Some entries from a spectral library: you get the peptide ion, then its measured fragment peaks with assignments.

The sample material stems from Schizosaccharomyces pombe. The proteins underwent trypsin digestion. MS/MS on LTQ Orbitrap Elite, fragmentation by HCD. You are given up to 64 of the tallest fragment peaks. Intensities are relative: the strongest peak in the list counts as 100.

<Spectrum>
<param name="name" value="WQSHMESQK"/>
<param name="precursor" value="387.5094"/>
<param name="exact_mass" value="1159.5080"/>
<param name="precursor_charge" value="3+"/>
<masses>129.102 130.065 130.086 132.081 147.113 159.091 170.060 187.086 190.068 198.088 204.112 216.098 225.099 240.135 247.611 258.144 261.609 270.123 292.930 298.118 311.648 336.129 342.190 362.202 365.833 366.827 370.155 375.831 376.159 380.176 381.834 399.691 404.963 423.692 454.713 455.207 461.692 463.717 467.170 469.709 470.203 470.698 473.236 478.716 479.209 487.721 491.246 494.215 498.196 498.704 499.203 506.711 515.224 522.212 596.213 622.286 682.253 683.257 700.276 759.344 810.316 811.318 828.340 846.384</masses>
<heights>20 7 6 30 13 53 100 2 5 2 3 4 5 4 8 3 5 2 4 4 3 5 2 10 2 4 4 4 19 13 67 4 3 22 2 4 3 2 4 4 7 7 3 32 83 21 13 3 3 2 3 9 9 3 4 18 2 2 3 5 2 2 2 3</heights>
<annotation>"y1-H2O" "" "y1-NH3" "" "y1" "imm(W)" "" "" "" "int(QS-H2O)" "" "int(QS)" "int(SH)" "" "" "y2-NH3" "b4-NH3(2+)" "b4(2+)" "" "b2-NH3" "y5(2+)" "" "" "y3" "" "" "" "" "" "y6(2+)" "parent-NH3(3+)" "" "" "y7(2+)" "" "" "" "" "" "" "" "" "y4-H2O" "y8-H2O(2+)" "y8-NH3(2+)" "y8(2+)" "y4" "" "" "b8-H2O(2+)" "" "" "" "b4-NH3" "" "y5" "" "" "" "y6" "" "" "" "y7"</annotation>
</Spectrum>
ID confidence: almost certain, 99%

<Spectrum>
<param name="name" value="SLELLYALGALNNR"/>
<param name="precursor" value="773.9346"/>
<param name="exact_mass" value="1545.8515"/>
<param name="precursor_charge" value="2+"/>
<masses>169.133 173.128 175.118 183.149 197.128 201.123 211.144 215.137 243.134 289.161 308.196 312.154 330.166 333.192 356.217 363.238 391.027 398.228 403.205 411.242 415.254 425.240 439.236 443.250 516.289 528.338 538.323 554.788 556.334 587.326 588.304 606.314 627.372 644.347 659.341 668.831 674.383 677.348 691.405 701.386 703.401 717.365 719.398 740.445 749.439 757.431 762.439 764.917 790.432 828.468 847.441 903.520 904.481 960.539 991.531 1017.566 1018.560 1104.615 1108.579 1217.695 1239.622 1336.667 1346.746 1348.650</masses>
<heights>8 12 2 11 6 19 15 2 6 3 4 6 36 4 6 2 2 3 9 3 4 9 7 37 12 6 12 6 16 16 2 3 3 85 3 3 3 7 3 7 3 51 9 2 3 47 4 4 17 59 3 4 3 3 100 2 4 29 20 15 3 28 7 6</heights>
<annotation>"" "a2" "y1" "" "" "b2" "" "int(LE-CO)" "int(LE)" "y2" "" "b3-H2O" "b3" "" "int(LEL)" "" "" "" "y3" "" "a4" "b4-H2O" "" "b4" "y4" "a5" "b5-H2O" "" "b5" "y5" "" "" "" "y6" "" "" "" "" "a6" "b6-H2O" "" "" "b6" "" "" "y7" "a7" "" "b7" "y8" "" "b8" "" "b9" "y9" "" "" "y10" "" "y11" "" "" "y12" ""</annotation>
</Spectrum>
ID confidence: almost certain, 99%

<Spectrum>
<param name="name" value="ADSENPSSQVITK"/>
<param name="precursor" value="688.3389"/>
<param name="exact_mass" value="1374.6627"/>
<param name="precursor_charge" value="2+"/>
<masses>129.101 141.065 147.113 159.076 187.071 189.087 199.070 217.082 244.092 248.160 256.093 274.103 313.112 314.098 331.125 357.142 361.244 367.124 375.150 385.136 403.146 413.134 428.178 430.247 446.148 454.154 455.141 460.315 470.241 472.166 482.147 487.268 499.176 499.248 500.164 517.188 586.295 586.791 588.369 590.303 595.308 612.331 614.236 644.301 670.323 670.816 675.405 679.336 679.825 762.433 770.290 841.468 847.167 859.487 973.531 997.414 998.399 1015.426 1085.557 1102.574 1110.462 1128.498 1189.604 1315.587</masses>
<heights>1 3 4 2 7 1 2 6 2 14 5 8 2 1 8 4 9 2 3 12 10 1 1 8 2 3 4 4 1 3 3 7 7 2 5 15 1 2 2 1 5 2 1 1 2 3 6 5 7 9 1 2 1 100 28 2 2 4 1 4 2 2 5 2</heights>
<annotation>"y1-H2O" "" "y1" "a2" "b2" "int(SE-CO)" "int(SE-H2O)" "int(SE)" "int(EN)" "y2" "b3-H2O" "b3" "int(SEN-H2O)" "" "int(SEN)" "" "y3" "" "a4" "b4-H2O" "b4" "" "int(SENP)" "y8(2+)" "int(DSEN)" "" "" "y4" "" "" "" "y9(2+)" "b5-H2O" "int(PSSQV)" "b5-NH3" "b5" "y11-H2O(2+)" "y11-NH3(2+)" "y5" "" "y11(2+)" "int(PSSQVI)" "b6" "y12-NH3(2+)" "" "" "y6" "parent-H2O(2+)" "parent-NH3(2+)" "y7" "b8-H2O" "" "" "y8" "y9" "b10-H2O" "b10-NH3" "b10" "" "y10" "" "" "y11" ""</annotation>
</Spectrum>
ID confidence: almost certain, 99%